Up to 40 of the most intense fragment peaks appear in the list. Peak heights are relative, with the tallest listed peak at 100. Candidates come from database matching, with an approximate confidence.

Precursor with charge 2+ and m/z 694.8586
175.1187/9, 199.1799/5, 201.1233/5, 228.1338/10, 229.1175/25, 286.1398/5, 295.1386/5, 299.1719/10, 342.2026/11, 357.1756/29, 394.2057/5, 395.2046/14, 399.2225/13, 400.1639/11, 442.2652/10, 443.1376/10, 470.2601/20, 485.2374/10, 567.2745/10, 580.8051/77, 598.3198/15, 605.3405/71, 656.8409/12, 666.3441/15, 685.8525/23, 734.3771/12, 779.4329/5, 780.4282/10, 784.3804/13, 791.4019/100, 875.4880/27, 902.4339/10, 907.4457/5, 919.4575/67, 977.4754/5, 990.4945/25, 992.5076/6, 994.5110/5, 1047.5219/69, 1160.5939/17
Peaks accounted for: y1 175.1187 | y3 395.2046 | y5 605.3405 | y6 734.3771 | y7 791.4019 | y8 919.4575 | y9 990.4945 | y10 1047.5219 | y11 1160.5939 | y11²⁺ 580.8051 | b2 229.1175 | b3 342.2026 | b4 399.2225 | b5 470.2601 | b6 598.3198 | b8 784.3804 | b10 994.5110 | y8-NH3 902.4339 | b10-NH3 977.4754 | a2 201.1233 | a5 442.2652 | precursor-H2O²⁺ 685.8525 | DIG internal 286.1398 | DIGA internal 357.1756
Call: LDIGAQGEPLGYR - high, 99%
Molecular formula: C61H97N17O20; Calculated mass: 1387.7096 Da; Share of listed intensity explained: 81%; Bond coverage: 9 of 12; Source protein: Catenin beta-1 (CTNNB1, P35222); Position in protein: 698-710; Protein's organism: Homo sapiens; Order not fixed by the main ion series: L1-D2, P9-L10, G11-Y12

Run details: Organism: Homo sapiens. Peptides were fragmented with HCD.